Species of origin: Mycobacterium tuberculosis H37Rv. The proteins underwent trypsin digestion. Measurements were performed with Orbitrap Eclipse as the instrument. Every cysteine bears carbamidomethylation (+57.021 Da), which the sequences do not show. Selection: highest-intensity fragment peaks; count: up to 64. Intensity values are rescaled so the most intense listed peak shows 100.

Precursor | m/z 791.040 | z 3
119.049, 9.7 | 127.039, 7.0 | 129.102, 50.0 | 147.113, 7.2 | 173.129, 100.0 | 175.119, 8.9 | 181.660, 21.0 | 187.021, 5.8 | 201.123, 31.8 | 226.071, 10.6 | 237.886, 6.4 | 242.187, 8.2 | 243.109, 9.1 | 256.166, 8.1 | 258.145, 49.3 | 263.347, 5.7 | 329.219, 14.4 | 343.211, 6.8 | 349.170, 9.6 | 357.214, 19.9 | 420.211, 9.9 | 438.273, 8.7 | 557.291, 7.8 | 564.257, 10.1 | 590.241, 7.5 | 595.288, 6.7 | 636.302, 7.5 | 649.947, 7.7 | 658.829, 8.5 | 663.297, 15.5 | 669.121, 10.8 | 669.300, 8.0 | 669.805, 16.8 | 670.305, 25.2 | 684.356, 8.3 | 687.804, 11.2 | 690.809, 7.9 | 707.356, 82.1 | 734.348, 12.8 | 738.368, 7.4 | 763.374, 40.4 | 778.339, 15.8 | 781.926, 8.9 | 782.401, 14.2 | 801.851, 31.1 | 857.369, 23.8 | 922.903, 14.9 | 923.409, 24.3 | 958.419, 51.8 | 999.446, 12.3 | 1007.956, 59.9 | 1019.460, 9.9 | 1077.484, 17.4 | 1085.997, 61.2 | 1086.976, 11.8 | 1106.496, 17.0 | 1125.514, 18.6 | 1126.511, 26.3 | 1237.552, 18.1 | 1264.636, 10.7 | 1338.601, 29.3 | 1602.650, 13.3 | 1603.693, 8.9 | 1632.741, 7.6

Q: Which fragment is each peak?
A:
| m/z | ion |
|---|---|
| 173.129 | a2 |
| 1085.997 | y21++ |
| 1007.956 | y19++ |
| 958.419 | y18++ |
| 129.102 | y1-H2O |
| 258.145 | b3 |
| 201.123 | b2 |
| 801.851 | y15++ |
| 923.409 | y17++ 13C |
| 857.369 | y16-NH3++ |
| 357.214 | b4 |
| 1237.552 | y12 |
| 1077.484 | y21-NH3++ |
| 1106.496 | y11 |
| 663.297 | y6 |
| 922.903 | y17++ |
| 329.219 | a4 |
| 999.446 | y19-NH3++ |
| 687.804 | y13++ |
| 420.211 | y4 |
| 1019.460 | y10 |
| 349.170 | y3 |
| 243.109 | NQ internal |
| 438.273 | b5-H2O |
| 256.166 | VGV internal |
| 147.113 | y1 |

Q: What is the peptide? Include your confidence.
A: TVGVVANQPMHMSGAIDNEASDK
ID confidence: 0.99

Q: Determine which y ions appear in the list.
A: y1, y3, y4, y6, y10, y11, y12, y13, y15, y17, y18, y19 and y21.